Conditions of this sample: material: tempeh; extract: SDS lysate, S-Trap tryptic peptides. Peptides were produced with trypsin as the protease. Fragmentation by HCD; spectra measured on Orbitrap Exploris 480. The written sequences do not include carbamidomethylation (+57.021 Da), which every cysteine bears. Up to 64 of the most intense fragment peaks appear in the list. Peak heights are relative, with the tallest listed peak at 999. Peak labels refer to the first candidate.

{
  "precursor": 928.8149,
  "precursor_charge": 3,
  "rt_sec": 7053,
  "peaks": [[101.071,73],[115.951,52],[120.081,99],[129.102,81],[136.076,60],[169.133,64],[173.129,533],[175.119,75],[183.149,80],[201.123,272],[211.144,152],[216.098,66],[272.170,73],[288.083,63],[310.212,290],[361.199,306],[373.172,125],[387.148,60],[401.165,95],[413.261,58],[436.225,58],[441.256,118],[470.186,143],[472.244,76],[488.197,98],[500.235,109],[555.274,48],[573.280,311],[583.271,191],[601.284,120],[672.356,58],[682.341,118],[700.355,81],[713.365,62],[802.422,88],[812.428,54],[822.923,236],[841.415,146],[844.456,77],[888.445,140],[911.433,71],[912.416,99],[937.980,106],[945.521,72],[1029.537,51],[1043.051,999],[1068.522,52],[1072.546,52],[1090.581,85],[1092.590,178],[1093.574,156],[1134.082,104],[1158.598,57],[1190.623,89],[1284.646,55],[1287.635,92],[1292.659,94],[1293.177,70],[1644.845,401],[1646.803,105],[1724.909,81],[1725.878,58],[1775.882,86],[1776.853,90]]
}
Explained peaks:
175.12: y1 +R
361.20: y2 +W
573.28: y4 +PD
802.42: y6 +TK
1158.60: y9 +ENI
1287.64: y10 +E
1644.85: y13 +PFI
822.92: y13++
1775.88: y14 +M
888.45: y14++
937.98: y15++ +V
1043.05: y17++ +PL
1092.59: y18++ +V
1292.66: y22++
201.12: b2 +TV
373.17: b4 +GD
488.20: b5 +D
601.28: b6 +I
700.36: b7 +V
555.27: y4-H2O
470.19: b5-H2O
583.27: b6-H2O
682.34: b7-H2O
173.13: a2
672.36: a7
183.15: int(PL-CO)
211.14: int(PL)
288.08: int(GDD)
310.21: int(IVP)
387.15: int(VGDD)
401.17: int(GDDI)
441.26: int(PLVM)
120.08: immonium F
Suggested sequence: TVGDDIVPLVMPFIEENITKPDWR (prob. 99%)
Modifications: none; Monoisotopic mass: 2783.4204 Da; Precursor error: +0.9 ppm; Measured neutral mass: 2783.423 Da; Order taken from the database: T1-V2, G3-D4, P8-L9, P12-I14, E16-I18, T19-K20, P21-D22